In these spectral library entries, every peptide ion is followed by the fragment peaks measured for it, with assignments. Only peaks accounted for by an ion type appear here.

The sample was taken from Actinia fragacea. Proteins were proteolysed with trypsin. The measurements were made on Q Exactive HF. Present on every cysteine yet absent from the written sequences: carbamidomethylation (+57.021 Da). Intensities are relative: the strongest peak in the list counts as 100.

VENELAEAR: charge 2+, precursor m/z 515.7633
102.055 20 Imm-E
175.119 27 y1+
201.123 85 a2+
229.118 45 b2+
246.156 33 y2+
343.161 9 b3+
375.197 14 y3+
446.234 52 y4+
559.318 49 y5+
688.360 28 y6+
802.403 100 y7+
913.434 11 y8-H2O+
914.426 11 y8-NH3+
931.445 27 y8+
Confidence in the match: 99%

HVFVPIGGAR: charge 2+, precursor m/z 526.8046
110.071 93 Imm-H
120.081 45 Imm-F
158.092 4 y1-NH3+
175.119 27 y1+
183.149 8 internal PI-CO
209.139 94 a2+
211.144 10 internal PI
237.134 57 b2+
247.144 4 internal VF
366.192 19 b3-H2O+
384.202 11 b3+
483.271 6 b4+
553.308 10 y6-NH3+
570.334 46 y6+
669.402 17 y7+
816.471 100 y8+
915.539 28 y9+
Confidence in the match: 99%